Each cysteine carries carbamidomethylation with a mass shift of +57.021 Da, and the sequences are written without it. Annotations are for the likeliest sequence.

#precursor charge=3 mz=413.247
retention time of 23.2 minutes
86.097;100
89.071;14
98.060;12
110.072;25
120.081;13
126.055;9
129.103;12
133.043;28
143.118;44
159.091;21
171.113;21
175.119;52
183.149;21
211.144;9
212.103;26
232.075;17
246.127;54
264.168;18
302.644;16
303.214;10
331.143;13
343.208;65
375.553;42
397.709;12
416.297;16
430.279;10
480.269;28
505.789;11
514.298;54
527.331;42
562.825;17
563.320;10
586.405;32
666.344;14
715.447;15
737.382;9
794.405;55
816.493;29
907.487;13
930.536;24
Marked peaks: 86.097 imm(L/I) | 175.119 y1 | 183.149 a2 | 211.144 b2 | 303.214 y2 | 375.553 y10 3+ | 416.297 y3 | 505.789 y9-NH3 2+ | 514.298 y9 2+ | 562.825 y10 2+ | 586.405 y5 | 715.447 y6 | 816.493 y7 | 930.536 y8
Candidate: IPPNTEGLLKR
Posterior probability: 99%
Other candidates: none found
PTMs: none | Elemental formula: C55H96N16O16 | Residues the ladder does not order: G7-L8
Further peaks fit a co-eluting peptide: VACIGAWHPAR/3 at m/z 413.21, with 171.113 b2 | 331.143 b3 | 343.208 y3 | 480.269 y4 | 666.344 y5 | 737.382 y6 | 794.405 y7 | 907.487 y8

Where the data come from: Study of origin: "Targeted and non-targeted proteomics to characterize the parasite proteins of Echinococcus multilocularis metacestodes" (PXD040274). This one is from Echinococcus multilocularis. Experimental condition: material: metacestode vesicle tissue; method: nanoLC C18, Q Exactive, data-dependent label-free. Enzyme: trypsin. The experiment used HCD for fragmentation.